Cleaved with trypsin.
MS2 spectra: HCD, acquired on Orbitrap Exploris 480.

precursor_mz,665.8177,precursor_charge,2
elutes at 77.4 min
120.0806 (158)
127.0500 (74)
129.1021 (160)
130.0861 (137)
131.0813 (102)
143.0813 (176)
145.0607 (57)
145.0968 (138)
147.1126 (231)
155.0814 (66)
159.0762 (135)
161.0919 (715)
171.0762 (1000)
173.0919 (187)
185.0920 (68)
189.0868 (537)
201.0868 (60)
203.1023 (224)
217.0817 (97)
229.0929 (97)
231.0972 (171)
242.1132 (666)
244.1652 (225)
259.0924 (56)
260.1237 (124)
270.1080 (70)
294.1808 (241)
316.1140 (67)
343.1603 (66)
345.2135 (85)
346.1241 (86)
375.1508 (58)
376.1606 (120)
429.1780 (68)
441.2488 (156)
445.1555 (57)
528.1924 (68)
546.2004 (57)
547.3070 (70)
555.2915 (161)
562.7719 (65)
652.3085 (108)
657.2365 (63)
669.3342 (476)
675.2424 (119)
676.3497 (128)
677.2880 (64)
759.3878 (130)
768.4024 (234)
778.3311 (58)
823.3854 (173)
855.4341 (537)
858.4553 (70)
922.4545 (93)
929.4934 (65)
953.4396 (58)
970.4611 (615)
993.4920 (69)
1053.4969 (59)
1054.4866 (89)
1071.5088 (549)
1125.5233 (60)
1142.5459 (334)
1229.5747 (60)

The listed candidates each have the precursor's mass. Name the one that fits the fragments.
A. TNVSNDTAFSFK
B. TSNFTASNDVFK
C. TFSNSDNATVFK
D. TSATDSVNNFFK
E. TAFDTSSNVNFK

Answer: D
b and y ions matched in the spectrum: 3 for A, 5 for B, 3 for C, 13 for D and 4 for E.

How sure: secure
Peak identities: 171.0762 [b2-H2O], 161.0919 [a2], 242.1132 [b3-H2O], 970.4611 [y8], 1071.5088 [y9], 189.0868 [b2], 855.4341 [y7], 669.3342 [y5], 1142.5459 [y10], 294.1808 [y2], 768.4024 [y6], 147.1126 [y1], 173.0919 [internal AT], 555.2915 [y4], 129.1021 [y1-H2O], 120.0806 [imm(F)], 441.2488 [y3], 145.0968 [internal AT-CO], 130.0861 [y1-NH3], 159.0762 [internal SA], 260.1237 [b3], 376.1606 [internal NNF], 652.3085 [y5-NH3], 131.0813 [internal SA-CO], 229.0929 [internal NN], 217.0817 [internal TD], 1054.4866 [y9-NH3], 155.0814 [internal AT-H2O], 343.1603 [b4-H2O], 562.7719 [y10-H2O²⁺], 1229.5747 [y11], 1125.5233 [y10-NH3], 1053.4969 [y9-H2O], 953.4396 [y8-NH3], 375.1508 [internal SATD]
Likely co-fragmented peptide: TEDAEEVTEAVM(ox)ETTTPK (3+, m/z 666.30): 231.0972 [b2], 244.1652 [y2], 345.2135 [y3], 346.1241 [b3], 546.2004 [b5], 547.3070 [y5], 675.2424 [b6], 676.3497 [y6], 823.3854 [y7], 922.4545 [y8], 993.4920 [y9]